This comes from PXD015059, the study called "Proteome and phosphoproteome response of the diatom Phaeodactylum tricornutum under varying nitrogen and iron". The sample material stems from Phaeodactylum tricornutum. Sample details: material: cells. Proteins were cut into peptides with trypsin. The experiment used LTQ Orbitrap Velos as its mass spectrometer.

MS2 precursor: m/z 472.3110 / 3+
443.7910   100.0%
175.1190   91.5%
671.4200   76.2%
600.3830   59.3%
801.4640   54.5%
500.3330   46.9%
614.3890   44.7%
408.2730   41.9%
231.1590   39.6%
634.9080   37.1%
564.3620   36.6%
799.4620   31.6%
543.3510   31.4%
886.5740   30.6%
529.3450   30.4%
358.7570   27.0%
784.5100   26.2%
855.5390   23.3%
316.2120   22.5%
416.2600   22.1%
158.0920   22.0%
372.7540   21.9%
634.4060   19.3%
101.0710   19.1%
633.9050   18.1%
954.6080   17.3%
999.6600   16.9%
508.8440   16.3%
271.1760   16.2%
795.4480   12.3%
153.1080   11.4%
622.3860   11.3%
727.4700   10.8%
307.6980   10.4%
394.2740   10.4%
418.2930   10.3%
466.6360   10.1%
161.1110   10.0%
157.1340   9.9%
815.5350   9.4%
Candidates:
#1 [iTRAQ8plex]-RVALAALQIR (prob. 99%)
Theoretical neutral mass: 1413.9087 Da
Mass error: +1.8 ppm
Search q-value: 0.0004
Source protein: Uncharacterized protein (PHATR_10319, B5Y4R1)
Position in protein: 305-314
Measured neutral mass: 1413.911 Da
Peak assignments:
- immonium Q, 101.0710
- y1-NH3, 158.0920
- y1, 175.1190
- b1(2+), 231.1590
- y2-NH3, 271.1760
- b3-NH3(2+), 307.6980
- b3(2+), 316.2120
- b4(2+), 372.7540
- b5(2+), 408.2730
- y3, 416.2600
- b6(2+), 443.7910
- parent-NH3(3+), 466.6360
- b7(2+), 500.3330
- y4, 529.3450
- b2-NH3, 543.3510
- b8(2+), 564.3620
- y5, 600.3830
- b3-NH3, 614.3890
- y6, 671.4200
- b4-NH3, 727.4700
- b5, 815.5350
- y8, 855.5390
- b6, 886.5740
- y9, 954.6080
- b7, 999.6600